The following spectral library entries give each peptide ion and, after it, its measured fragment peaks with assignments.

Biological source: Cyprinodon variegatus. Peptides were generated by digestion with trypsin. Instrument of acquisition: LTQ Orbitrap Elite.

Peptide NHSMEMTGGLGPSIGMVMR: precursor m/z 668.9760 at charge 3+
104.05 19 Imm-M
110.07 21 Imm-H
143.12 10
155.08 15 int. GP
167.08 10 int. PS-H2O
175.12 35 y1
185.09 11 int. PS
224.10 27 int. GPS-H2O
224.11 12 a2
230.17 28
235.08 24 b2-NH3
242.11 12 int. GPS
248.18 13
251.25 38
252.11 52 b2
253.25 17
255.25 42
257.26 18
257.27 19
258.14 11 int. SIG
261.27 19
289.13 14 y2-NH3
322.11 11 b3-NH3
339.14 26 b3
429.09 23
494.58 9
495.17 11
504.97 11
528.01 10
578.69 10
593.29 100 y5
599.22 30 b5
635.30 10
675.41 9
692.12 12
702.53 10
706.37 19 y6
748.51 9
774.07 11
793.41 52 y7
852.10 10
890.45 22 y8
927.22 10
945.35 20 b9
947.48 31 y9
966.37 11
998.49 11
1007.21 11
1079.46 11
1209.48 12
1210.11 11
1351.73 12
1429.86 12
1467.58 12
1481.00 12
1495.42 12
1503.77 13
1535.81 11
1608.25 15
1623.36 14
1689.60 14
1830.86 14
1896.08 15
1901.33 15
Estimated confidence: 99%